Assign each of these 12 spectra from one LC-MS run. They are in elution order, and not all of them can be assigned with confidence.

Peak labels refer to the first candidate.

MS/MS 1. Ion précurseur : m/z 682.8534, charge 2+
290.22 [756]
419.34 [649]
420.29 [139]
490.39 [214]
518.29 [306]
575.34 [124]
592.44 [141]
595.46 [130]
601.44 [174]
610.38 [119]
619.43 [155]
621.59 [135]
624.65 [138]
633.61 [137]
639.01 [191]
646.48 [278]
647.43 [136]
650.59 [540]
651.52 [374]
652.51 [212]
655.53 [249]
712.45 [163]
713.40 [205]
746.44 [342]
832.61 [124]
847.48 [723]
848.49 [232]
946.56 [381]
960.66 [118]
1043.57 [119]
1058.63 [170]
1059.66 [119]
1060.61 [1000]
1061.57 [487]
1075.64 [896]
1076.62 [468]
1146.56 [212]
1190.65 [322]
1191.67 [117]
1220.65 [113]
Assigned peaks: none made
Putative peptide: unknown

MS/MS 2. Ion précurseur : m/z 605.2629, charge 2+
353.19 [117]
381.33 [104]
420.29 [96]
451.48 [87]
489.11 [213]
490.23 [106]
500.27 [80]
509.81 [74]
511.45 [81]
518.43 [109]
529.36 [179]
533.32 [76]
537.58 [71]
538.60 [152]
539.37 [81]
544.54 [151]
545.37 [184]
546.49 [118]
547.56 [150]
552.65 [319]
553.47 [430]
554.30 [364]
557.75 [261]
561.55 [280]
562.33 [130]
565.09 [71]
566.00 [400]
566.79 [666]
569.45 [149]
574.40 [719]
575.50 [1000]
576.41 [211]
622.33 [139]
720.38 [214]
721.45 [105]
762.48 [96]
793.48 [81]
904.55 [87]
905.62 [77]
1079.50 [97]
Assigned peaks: none made
Putative peptide: no reliable match

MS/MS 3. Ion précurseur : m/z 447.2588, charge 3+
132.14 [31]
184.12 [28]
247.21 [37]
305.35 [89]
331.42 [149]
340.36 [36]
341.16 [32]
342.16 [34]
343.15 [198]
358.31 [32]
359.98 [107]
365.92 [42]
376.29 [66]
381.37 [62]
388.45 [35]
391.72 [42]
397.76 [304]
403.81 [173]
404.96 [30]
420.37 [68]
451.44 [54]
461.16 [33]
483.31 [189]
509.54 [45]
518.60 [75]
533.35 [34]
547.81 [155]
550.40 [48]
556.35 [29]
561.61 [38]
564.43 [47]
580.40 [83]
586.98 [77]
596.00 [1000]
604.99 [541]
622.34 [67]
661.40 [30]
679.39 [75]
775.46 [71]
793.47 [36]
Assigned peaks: 132.14 -> y1, 564.43 -> y2, 359.98 -> y4²⁺, 420.37 -> b1, 622.34 -> b3, 679.39 -> b4, 340.36 -> b4²⁺, 604.99 -> b6²⁺, 596.00 -> b6-H2O²⁺, 331.42 -> y3²⁺ or b4-H2O²⁺
Putative peptide: [iTRAQ8plex]-DSDGPK[iTRAQ8plex]L
P(correct): 98%
Precursor mass error: -4.4 ppm

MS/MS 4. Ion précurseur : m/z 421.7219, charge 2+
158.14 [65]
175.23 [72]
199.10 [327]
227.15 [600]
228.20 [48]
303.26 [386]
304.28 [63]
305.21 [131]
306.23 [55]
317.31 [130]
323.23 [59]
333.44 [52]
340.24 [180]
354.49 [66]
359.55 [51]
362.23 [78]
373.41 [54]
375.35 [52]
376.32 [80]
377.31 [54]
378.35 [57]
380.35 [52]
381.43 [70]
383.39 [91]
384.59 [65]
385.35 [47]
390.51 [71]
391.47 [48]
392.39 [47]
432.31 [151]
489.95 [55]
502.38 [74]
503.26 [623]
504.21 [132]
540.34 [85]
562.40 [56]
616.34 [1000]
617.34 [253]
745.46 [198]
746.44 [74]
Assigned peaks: none made
Putative peptide: unassigned

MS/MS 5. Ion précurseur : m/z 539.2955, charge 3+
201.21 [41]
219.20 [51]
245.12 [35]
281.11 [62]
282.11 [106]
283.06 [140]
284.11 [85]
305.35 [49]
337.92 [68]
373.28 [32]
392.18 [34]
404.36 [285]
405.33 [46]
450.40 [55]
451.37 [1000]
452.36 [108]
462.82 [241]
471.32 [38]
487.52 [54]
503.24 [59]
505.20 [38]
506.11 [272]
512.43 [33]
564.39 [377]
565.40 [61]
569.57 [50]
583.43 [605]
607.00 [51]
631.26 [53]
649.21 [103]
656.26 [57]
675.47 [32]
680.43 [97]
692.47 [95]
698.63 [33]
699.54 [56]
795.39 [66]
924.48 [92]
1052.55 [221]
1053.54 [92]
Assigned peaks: 451.37 -> y1, 564.39 -> y2, 283.06 -> y2²⁺, 692.47 -> y3, 607.00 -> y7²⁺, 404.36 -> b1, 680.43 -> b3, 795.39 -> b4, 924.48 -> b5, 462.82 -> b5²⁺, 1052.55 -> b6, 583.43 -> b7²⁺, 675.47 -> y3-NH3, 405.33 -> b1 iso1, 452.36 -> y1 iso1, 565.40 -> y2 iso1, 1053.54 -> b6 iso1
Putative peptide: [iTRAQ8plex]-VEM[Oxidation]DEQIK[iTRAQ8plex]
P(correct): 85%
Precursor mass error: -6.3 ppm

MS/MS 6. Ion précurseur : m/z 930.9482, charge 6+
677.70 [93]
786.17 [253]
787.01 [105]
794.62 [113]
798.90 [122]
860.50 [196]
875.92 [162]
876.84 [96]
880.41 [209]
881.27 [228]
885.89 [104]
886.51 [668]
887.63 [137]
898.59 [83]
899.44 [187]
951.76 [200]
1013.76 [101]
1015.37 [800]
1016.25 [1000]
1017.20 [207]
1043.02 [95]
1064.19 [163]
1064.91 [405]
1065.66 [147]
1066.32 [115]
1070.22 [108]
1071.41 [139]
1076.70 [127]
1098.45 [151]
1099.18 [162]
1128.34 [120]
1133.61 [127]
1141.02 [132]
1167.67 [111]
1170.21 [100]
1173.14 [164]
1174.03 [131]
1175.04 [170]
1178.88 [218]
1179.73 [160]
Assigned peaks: none made
Putative peptide: no reliable match

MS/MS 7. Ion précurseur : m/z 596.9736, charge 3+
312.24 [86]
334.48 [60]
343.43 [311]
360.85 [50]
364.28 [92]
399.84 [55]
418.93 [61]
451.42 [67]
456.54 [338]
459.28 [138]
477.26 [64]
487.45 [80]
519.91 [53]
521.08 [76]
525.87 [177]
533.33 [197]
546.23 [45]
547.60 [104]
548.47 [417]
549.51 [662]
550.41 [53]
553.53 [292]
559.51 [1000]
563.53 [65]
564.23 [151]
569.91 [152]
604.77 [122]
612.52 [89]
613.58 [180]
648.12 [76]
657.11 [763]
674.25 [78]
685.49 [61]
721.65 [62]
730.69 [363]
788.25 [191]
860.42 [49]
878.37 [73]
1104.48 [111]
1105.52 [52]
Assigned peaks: 451.42 -> y1, 548.47 -> y2, 685.49 -> y3, 343.43 -> y3²⁺, 399.84 -> y4²⁺, 456.54 -> y5²⁺, 521.08 -> y6²⁺, 549.51 -> y7²⁺, 613.58 -> y8²⁺, 657.11 -> y9²⁺, 730.69 -> y10²⁺, 788.25 -> y11²⁺, 525.87 -> y11³⁺, 559.51 -> y12³⁺, 477.26 -> b4, 564.23 -> b5, 878.37 -> b8, 1104.48 -> b10, 648.12 -> y9-H2O²⁺, 721.65 -> y10-H2O²⁺, 312.24 -> b3-H2O, 459.28 -> b4-H2O, 546.23 -> b5-H2O, 674.25 -> b6-H2O, 860.42 -> b8-H2O, 612.52 -> b11-H2O²⁺, 604.77 -> y8-H2O²⁺ or y8-NH3²⁺, 1105.52 -> b10 iso1
Putative peptide: [Acetyl]-ATDM[Oxidation]SQGELIHPK[iTRAQ8plex]
P(correct): 99%
Precursor mass error: -2.3 ppm

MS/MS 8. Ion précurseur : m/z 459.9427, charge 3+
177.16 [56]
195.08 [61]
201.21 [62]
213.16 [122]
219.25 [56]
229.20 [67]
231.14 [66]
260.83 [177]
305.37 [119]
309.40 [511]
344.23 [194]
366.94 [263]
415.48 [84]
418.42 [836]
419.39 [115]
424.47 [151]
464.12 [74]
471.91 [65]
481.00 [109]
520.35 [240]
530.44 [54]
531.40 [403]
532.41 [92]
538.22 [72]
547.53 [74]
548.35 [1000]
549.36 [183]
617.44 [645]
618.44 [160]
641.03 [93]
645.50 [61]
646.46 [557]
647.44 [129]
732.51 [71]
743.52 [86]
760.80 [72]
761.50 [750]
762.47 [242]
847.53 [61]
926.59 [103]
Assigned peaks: none made
Putative peptide: no confident match

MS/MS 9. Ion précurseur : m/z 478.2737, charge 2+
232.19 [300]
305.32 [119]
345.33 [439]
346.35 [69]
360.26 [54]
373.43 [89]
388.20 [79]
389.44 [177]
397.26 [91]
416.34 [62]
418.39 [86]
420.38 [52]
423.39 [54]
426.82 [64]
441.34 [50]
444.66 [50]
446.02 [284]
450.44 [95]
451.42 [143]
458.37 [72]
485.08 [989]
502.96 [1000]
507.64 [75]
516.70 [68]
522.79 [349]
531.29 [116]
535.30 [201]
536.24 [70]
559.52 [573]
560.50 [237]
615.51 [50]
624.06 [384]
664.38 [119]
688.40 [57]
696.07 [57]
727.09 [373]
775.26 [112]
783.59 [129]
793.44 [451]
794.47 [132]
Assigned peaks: none made
Putative peptide: no confident match

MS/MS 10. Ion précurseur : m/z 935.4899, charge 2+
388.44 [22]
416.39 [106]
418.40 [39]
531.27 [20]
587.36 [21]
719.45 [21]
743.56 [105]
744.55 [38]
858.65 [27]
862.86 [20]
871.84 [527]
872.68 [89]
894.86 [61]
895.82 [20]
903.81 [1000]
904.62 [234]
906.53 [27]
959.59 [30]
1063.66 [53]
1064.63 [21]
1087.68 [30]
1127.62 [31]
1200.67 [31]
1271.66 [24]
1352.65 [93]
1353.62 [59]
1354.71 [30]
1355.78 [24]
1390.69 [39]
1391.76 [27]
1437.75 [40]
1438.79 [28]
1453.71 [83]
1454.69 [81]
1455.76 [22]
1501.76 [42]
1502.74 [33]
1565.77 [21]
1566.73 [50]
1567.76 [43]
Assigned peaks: 416.39 -> y3, 531.27 -> y4, 743.56 -> y6, 858.65 -> y7, 959.59 -> y8, 1087.68 -> y9, 1200.67 -> y10, 1271.66 -> y11, 1127.62 -> b7, 1437.75 -> b10-NH3, 744.55 -> y6 iso1, 1438.79 -> b10-NH3 iso1
Putative peptide: [iTRAQ8plex]-M[Oxidation]M[Oxidation]ALQTDIVDLQR
P(correct): 90%
Precursor mass error: +0.5 ppm

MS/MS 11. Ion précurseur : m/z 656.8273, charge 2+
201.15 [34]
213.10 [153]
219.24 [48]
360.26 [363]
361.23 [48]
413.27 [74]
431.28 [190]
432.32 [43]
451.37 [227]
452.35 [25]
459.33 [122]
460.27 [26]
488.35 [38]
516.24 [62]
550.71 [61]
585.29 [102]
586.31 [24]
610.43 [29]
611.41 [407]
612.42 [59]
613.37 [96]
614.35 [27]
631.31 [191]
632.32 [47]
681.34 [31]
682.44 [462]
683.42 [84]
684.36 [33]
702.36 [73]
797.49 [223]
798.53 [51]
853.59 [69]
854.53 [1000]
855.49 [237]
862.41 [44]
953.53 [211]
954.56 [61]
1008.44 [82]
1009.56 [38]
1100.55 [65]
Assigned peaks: none made
Putative peptide: unidentified

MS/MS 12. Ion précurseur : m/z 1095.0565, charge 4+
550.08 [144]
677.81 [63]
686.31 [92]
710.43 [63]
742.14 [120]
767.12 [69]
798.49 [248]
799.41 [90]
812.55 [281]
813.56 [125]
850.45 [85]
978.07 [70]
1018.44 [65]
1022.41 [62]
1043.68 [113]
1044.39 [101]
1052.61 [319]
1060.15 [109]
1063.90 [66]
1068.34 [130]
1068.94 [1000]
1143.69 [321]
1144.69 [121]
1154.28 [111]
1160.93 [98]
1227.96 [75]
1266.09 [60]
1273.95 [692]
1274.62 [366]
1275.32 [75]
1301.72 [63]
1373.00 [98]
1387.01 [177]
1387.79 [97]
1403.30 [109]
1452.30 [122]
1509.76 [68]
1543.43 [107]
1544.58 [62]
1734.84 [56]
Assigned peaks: none made
Putative peptide: no confident match

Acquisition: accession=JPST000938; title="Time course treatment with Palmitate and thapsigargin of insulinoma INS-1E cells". Sampled organism(s): Rattus rattus. Conditions of this sample: material: INS-1E insulinoma cells; strain: INS-1E. enzyme=trypsin. Instrument = LTQ Orbitrap Velos; fragmentation = CID. Fragment m/z values are accurate only to about 0.5.